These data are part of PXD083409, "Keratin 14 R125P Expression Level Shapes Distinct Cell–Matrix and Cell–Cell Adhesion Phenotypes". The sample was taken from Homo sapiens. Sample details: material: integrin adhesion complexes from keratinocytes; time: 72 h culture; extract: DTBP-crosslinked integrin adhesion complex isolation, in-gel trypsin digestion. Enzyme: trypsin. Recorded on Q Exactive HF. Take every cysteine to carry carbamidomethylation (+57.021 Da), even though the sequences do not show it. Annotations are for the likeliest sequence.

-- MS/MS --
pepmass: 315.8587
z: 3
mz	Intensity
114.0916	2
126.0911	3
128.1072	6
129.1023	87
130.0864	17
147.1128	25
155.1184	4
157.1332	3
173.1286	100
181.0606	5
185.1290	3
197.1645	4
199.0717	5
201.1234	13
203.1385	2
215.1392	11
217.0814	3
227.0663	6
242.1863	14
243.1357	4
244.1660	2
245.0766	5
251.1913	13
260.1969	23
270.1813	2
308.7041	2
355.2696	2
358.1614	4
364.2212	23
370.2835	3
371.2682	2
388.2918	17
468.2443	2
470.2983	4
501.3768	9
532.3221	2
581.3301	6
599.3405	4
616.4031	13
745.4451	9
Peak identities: 129.1023 (y1-H2O+) | 130.0864 (y1-NH3+) | 147.1128 (y1+) | 173.1286 (a2+) | 201.1234 (b2+) | 215.1392 (internal-LE-CO) | 217.0814 (internal-ED-CO) | 227.0663 (internal-ED-H2O) | 242.1863 (y2-H2O+) | 243.1357 (internal-LE) | 245.0766 (internal-ED) | 251.1913 (y4++) | 260.1969 (y2+) | 308.7041 (y5++) | 355.2696 (internal-LKL) | 358.1614 (internal-LED) | 364.2212 (y6-H2O++) | 370.2835 (y3-H2O+) | 371.2682 (y3-NH3+) | 388.2918 (y3+) | 470.2983 (internal-DLKL) | 501.3768 (y4+) | 616.4031 (y5+) | 745.4451 (y6+)
Interpretation: SLEDLKLK [confident]
PTMs: none
Theoretical neutral mass: 944.5542 Da
Matched intensity: 88%
Backbone bonds with an ion: 6 of 7
Order taken from the database: S1-L2